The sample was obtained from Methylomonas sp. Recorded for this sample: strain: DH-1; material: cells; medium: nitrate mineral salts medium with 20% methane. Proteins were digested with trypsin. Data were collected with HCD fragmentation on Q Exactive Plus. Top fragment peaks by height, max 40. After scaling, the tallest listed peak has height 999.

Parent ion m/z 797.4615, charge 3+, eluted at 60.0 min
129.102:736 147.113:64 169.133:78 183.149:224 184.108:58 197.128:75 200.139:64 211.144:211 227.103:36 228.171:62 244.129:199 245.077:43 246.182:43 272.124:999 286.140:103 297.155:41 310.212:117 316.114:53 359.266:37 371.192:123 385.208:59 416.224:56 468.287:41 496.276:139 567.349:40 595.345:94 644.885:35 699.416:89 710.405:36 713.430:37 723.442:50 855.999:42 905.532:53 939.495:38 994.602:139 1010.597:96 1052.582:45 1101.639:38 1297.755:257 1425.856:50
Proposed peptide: [Carbamidomethyl]-VDVPIVGEVKPVLQQMLELVK
Estimated probability: 70%
Competing matches: something else 30%
Precursor neutral mass: 2389.363 Da
Fragment assignments: 147.113 [y1]; 246.182 [y2]; 359.266 [y3]; 1101.639 [y9]; 1297.755 [y11]; 1425.856 [y12]; 713.430 [y12++]; 855.999 [y15++]; 905.532 [y16++]; 1010.597 [y18++]; 272.124 [b2]; 371.192 [b3]; 228.171 [y2-H2O]; 129.102 [a1]; 244.129 [a2]; 169.133 [VP-CO internal]; 183.149 [PI-CO internal]; 197.128 [VP internal]; 211.144 [PI internal]; 286.140 [VGE internal]; 310.212 [VPI internal]; 385.208 [VGEV internal]; 496.276 [PIVGE internal]; 595.345 [PIVGEV internal]